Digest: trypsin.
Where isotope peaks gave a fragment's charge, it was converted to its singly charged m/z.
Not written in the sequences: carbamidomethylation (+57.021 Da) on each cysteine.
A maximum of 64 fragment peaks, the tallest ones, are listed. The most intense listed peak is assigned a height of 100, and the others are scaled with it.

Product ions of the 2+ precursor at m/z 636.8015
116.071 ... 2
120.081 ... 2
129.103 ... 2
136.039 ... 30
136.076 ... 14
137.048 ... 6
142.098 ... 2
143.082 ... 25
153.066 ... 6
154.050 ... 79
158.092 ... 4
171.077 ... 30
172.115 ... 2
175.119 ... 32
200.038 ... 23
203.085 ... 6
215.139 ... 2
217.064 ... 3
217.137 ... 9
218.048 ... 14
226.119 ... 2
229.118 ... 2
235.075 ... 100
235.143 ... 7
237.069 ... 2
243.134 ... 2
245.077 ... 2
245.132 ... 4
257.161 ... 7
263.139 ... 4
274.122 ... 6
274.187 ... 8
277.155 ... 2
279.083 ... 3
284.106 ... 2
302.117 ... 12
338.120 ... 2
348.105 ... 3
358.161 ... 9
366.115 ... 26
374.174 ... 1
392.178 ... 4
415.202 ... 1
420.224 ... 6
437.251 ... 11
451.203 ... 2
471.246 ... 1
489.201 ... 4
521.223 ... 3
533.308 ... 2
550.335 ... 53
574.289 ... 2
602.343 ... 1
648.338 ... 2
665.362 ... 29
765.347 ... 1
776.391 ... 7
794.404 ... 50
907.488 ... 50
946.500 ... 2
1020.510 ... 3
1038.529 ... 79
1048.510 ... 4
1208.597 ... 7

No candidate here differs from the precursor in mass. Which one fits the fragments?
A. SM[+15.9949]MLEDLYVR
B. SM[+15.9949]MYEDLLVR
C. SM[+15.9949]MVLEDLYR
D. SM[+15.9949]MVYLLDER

A (SM[+15.9949]MLEDLYVR).

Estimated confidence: 99%
Annotation: y1 (175.119) | y2 (274.187) | y3 (437.251) | y4 (550.335) | y5 (665.362) | y6 (794.404) | y7 (907.488) | y8 (1038.529) | b2 (235.075) | b3 (366.115) | y1-NH3 (158.092) | y2-NH3 (257.161) | y3-NH3 (420.224) | y4-NH3 (533.308) | y5-NH3 (648.338) | y6-H2O (776.391) | y8-H2O (1020.510) | b2-CH4SO (171.077) | b2-H2O (217.064) | b3-CH4SO (302.117) | b3-H2O (348.105) | b4-CH4SO (415.202) | a3 (338.120) | int LE-CO (215.139) | int ML-CO (217.137) | int DL (229.118) | int YV-CO (235.143) | int LE (243.134) | int ED (245.077) | int ML (245.132) | int YV (263.139) | int LY (277.155) | int M[+15.9949]M (279.083) | int LED (358.161) | int MLE (374.174) | int LEDL (471.246) | int MLED (489.201) | int EDLY (521.223) | imm(Y) (136.076)